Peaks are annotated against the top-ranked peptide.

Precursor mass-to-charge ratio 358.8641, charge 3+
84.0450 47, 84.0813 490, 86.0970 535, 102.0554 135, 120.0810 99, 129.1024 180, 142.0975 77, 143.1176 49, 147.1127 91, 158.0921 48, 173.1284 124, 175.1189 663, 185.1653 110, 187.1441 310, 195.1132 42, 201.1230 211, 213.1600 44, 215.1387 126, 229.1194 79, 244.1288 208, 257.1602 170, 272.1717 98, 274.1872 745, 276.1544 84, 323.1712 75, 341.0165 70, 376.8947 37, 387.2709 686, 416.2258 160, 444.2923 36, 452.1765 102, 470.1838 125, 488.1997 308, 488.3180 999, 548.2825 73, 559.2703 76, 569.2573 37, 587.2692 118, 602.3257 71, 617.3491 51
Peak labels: 175.1189 y1, 274.1872 y2, 387.2709 y3, 488.3180 y4, 244.1288 b2, 488.1997 b4, 587.2692 b5, 158.0921 y1-NH3, 257.1602 y2-NH3, 470.1838 b4-H2O, 569.2573 b5-H2O, 559.2703 a5, 173.1284 internal VT-CO, 185.1653 internal IV-CO, 187.1441 internal TI-CO, 201.1230 internal VT, 213.1600 internal IV, 215.1387 internal TI, 229.1194 internal EV, 84.0450 immonium E-H2O, 84.0813 immonium K-NH3, 86.0970 immonium L/I, 102.0554 immonium E
What it could be:
#1 KDDEVTIVR, confident, 99%
PTMs: none
Calculated monoisotopic mass: 1073.5717 Da
Mass error: -1.1 ppm
Order taken from the database: K1-D2, D3-E4

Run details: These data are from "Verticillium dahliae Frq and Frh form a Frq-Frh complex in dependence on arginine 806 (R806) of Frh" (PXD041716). This sample is of Verticillium dahliae JR2 origin. The sample was digested using trypsin. The instrument was Q Exactive HF. These are deconvoluted peaks, so an ion of higher charge, the precursor included, can appear at its 1+ m/z.